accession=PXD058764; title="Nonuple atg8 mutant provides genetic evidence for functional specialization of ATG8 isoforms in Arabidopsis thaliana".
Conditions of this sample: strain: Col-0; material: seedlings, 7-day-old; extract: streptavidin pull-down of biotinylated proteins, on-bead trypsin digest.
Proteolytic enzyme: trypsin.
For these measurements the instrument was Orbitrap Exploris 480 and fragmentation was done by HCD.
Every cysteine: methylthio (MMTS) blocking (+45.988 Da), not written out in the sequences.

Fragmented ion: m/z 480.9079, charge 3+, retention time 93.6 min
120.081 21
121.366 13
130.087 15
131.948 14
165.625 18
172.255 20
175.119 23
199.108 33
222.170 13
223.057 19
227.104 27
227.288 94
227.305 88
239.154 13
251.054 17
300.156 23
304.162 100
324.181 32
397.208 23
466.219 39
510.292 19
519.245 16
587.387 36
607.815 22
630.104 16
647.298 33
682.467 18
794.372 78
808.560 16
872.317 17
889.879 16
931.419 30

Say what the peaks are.
y2 (304.162), y6 (794.372), y7 2+ (466.219), y5 (647.298), a2 (199.108), b6 2+ (324.181), y7 (931.419), b2 (227.104), int EVA (300.156), b4 (397.208), y1 (175.119), y10 2+ (607.815), immonium F (120.081), b5 (510.292)

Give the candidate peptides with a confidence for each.
PEVALHFVEDER, probability 0.99

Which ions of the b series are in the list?
b2, b4, b5 and b6.

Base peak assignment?
Peak at m/z 304.162, assigned y2: the last 2 residues (ER), charge 1+.

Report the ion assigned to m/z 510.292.
The signal at m/z 510.292 corresponds to b5, namely the first 5 residues (PEVAL), charge 1+.

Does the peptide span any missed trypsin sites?
None present.